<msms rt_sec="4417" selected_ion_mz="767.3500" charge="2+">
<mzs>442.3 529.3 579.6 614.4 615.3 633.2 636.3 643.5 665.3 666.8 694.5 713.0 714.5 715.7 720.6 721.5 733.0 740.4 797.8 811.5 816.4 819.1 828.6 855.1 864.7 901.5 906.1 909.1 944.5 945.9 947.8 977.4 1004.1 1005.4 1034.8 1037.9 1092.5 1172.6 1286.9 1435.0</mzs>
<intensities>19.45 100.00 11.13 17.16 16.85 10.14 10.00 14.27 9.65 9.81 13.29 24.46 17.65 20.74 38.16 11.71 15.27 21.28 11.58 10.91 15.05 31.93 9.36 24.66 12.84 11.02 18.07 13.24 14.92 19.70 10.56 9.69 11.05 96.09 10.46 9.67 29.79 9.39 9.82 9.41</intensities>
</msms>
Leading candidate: [Formyl]-ITC[Carbamidomethyl]TEEGWSPTPK, 0.40 or something unlisted, 0.60
Neutral mass: 1532.685 Da
Fragment annotation:
| m/z | ion |
|---|---|
| 529.3 | y5 |
| 1005.4 | b8 |
| 1092.5 | b9 |
| 442.3 | y4 |
| 901.5 | y8 |
| 633.2 | b5 |
| 977.4 | a8 |

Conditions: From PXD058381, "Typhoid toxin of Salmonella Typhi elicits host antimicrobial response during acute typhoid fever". This sample is of Homo sapiens origin. Sample details: material: blood plasma, immunodepleted of 14 abundant proteins. The protein sample was treated with trypsin for digestion. Mass spectrometer: LTQ Orbitrap Elite. Fragmentation method: CID. The fragment scans are low resolution (about ±0.5 m/z).